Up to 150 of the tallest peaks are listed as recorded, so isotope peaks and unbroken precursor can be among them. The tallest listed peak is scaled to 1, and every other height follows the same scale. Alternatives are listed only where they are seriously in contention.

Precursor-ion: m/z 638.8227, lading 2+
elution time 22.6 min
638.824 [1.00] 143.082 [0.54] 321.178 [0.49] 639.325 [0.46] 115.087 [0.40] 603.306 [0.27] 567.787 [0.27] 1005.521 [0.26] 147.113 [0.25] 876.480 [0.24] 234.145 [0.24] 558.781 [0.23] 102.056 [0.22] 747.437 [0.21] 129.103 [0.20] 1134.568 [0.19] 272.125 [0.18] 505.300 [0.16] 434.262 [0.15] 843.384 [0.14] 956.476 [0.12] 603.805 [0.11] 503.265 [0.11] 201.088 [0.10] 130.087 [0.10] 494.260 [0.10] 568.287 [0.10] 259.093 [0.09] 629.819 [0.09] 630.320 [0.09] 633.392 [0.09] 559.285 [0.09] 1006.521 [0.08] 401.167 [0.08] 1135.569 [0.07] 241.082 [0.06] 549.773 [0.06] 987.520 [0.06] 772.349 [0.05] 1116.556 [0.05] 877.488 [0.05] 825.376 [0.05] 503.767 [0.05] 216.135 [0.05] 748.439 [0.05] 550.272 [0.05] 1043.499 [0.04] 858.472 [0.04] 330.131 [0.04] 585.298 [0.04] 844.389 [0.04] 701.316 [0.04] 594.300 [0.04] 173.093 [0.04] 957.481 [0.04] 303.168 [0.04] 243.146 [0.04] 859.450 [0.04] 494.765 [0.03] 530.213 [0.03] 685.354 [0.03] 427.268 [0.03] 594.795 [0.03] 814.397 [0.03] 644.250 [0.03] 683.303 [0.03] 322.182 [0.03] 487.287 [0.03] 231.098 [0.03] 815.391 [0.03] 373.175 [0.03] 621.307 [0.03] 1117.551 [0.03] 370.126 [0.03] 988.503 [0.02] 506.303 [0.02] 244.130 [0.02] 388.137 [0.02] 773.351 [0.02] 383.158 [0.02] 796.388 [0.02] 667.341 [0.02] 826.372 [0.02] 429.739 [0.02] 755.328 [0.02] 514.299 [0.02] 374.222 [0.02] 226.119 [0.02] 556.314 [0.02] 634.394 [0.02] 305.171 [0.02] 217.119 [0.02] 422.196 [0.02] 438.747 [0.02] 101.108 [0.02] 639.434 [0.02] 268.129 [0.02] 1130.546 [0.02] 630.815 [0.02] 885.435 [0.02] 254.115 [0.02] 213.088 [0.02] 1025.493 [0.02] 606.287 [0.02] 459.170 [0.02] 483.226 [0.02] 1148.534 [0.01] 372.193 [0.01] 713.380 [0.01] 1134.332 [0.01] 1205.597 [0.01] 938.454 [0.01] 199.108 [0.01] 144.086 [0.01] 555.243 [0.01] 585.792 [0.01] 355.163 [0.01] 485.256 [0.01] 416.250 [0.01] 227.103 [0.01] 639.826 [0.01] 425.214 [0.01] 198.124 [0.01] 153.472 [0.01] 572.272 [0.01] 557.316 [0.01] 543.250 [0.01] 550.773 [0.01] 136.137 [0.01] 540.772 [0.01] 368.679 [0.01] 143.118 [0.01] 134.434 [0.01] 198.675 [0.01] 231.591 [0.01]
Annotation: 101.108 immonium K; 102.056 immonium E; 115.087 a2+; 129.103 y1-H2O+; 130.087 y1-NH3+; 143.082 b2+; 144.086 b2+ isotope; 147.113 y1+; 173.093 int AE-CO; 201.088 int AE; 216.135 y2-H2O+; 217.119 y2-NH3+; 231.098 int EE-CO; 234.145 y2+; 241.082 int EE-H2O; 243.146 int NK; 244.130 a3+; 254.115 b3-H2O+; 259.093 int EE; 272.125 b3+; 303.168 y3-H2O+; 321.178 y3+; 322.182 y3+ isotope; 330.131 int AEE; 370.126 int EEE-H2O; 373.175 a4+; 374.222 y7++; 383.158 b4-H2O+; 388.137 int EEE; 401.167 b4+; 416.250 y4-H2O+; 422.196 b8++; 427.268 int NKAI; 429.739 y8-H2O++; 434.262 y4+; 438.747 y8++; 459.170 int AEEE; 487.287 y5-H2O+; 494.260 y9-H2O++; 494.765 y9-H2O++ isotope; 503.265 y9++; 503.767 y9++ isotope; 505.300 y5+; 506.303 y5+ isotope; 530.213 b5+; 558.781 y10-H2O++; 559.285 y10-H2O++ isotope; 567.787 y10++; 568.287 y10++ isotope; 594.300 y11-H2O++; 603.306 y11++; 603.805 y11++ isotope; 629.819 prec-H2O++; 630.320 prec-H2O++ isotope; 633.392 y6+; 634.394 y6+ isotope; 638.824 prec++; 639.325 prec++ isotope; 639.826 prec++ 2nd isotope; 644.250 b6+; 747.437 y7+; 748.439 y7+ isotope; 755.328 b7-NH3+; 772.349 b7+; 773.351 b7+ isotope; 815.391 a8+; 825.376 b8-H2O+; 826.372 b8-H2O+ isotope; 843.384 b8+; 844.389 b8+ isotope; 858.472 y8-H2O+; 859.450 y8-NH3+; 876.480 y8+; 877.488 y8+ isotope; 938.454 b9-H2O+; 956.476 b9+; 957.481 b9+ isotope; 987.520 y9-H2O+; 988.503 y9-NH3+; 1005.521 y9+; 1006.521 y9+ isotope; 1025.493 b10-H2O+; 1043.499 b10+; 1116.556 y10-H2O+; 1117.551 y10-H2O+ isotope; 1134.568 y10+; 1135.569 y10+ isotope; 1205.597 y11+
Candidate: AAEEENKAISSK
Probability: 99%
Runners-up: none close
Chemical formula: C52H89N15O22
Precursor mass error: +0.1 ppm
Share of listed intensity explained: 91%
Bond coverage: 11 of 11
Neutral mass: 1275.631 Da
Order not fixed by the main ion series: none

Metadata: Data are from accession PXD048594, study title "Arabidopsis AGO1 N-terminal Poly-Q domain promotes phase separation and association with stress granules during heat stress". Species: Arabidopsis thaliana. Peptides were produced with trypsin as the protease. Instrument of acquisition: Q Exactive Plus.